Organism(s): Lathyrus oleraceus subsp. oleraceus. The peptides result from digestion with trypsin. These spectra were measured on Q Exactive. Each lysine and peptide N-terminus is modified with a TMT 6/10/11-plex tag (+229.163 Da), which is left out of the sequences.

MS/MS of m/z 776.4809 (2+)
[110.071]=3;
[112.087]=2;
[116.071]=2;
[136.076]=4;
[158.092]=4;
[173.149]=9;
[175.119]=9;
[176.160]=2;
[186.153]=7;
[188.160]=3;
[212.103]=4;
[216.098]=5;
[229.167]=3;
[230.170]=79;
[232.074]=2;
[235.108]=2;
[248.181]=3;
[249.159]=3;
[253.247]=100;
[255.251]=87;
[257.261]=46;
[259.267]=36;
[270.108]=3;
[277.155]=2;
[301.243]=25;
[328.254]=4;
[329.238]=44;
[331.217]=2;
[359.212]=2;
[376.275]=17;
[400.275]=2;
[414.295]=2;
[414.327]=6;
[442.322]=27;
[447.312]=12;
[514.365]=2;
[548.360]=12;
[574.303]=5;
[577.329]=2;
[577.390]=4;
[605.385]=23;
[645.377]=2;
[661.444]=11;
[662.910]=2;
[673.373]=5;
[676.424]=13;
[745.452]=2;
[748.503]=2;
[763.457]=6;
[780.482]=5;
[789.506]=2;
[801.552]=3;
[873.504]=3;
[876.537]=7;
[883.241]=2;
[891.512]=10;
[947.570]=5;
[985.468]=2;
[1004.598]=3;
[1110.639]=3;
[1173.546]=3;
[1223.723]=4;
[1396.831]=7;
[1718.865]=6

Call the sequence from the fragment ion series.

Precursor record: m/z 776.4809 | charge 2+ | neutral mass 1550.947 Da.

From a start of water plus a proton (19.018), the y ions read from the C-terminal end:
y1 376.275: +357.257 = K(+229.16)
y2 447.312: +71.037 = A
y3 548.360: +101.048 = T
y4 661.444: +113.084 = L/I
y5 789.506: +128.062 = Q
y6 876.537: +87.031 = S
y7 947.570: +71.033 = A
y8 1110.639: +163.069 = Y
y9 1223.723: +113.084 = L/I
Delta (MH+ - last y): 328.23 = V with the terminal +229.16

b ladder, read from the N-terminal end, beginning with a proton (1.007):
b1 329.238: +328.231 = V with the terminal +229.16
b2 442.322: +113.084 = L/I
b3 605.385: +163.063 = Y
b4 676.424: +71.039 = A
b5 763.457: +87.033 = S
b6 891.512: +128.055 = Q
b7 1004.598: +113.086 = L/I
Subtracting water and the last b ion from MH+: 529.35 = residues not identified by this step

Calculated mass 1550.944 Da; matched peptide VIYASQLTAK. Note that the steps do not separate L from I.

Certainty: secure
Peaks accounted for: whole tag (230.17), b1 (329.24), b2 (442.32), a1 (301.24), b3 (605.39), y1 (376.28), b4 (676.42), y2 (447.31), y3 (548.36), y4 (661.44), b6 (891.51), y6 (876.54), b5 (763.46), a2 (414.33), y7 (947.57), imm(Y) (136.08), a3 (577.39), y9 (1223.72), b6-18 (873.50), y8 (1110.64), b7 (1004.60), b5-18 (745.45), y5 (789.51)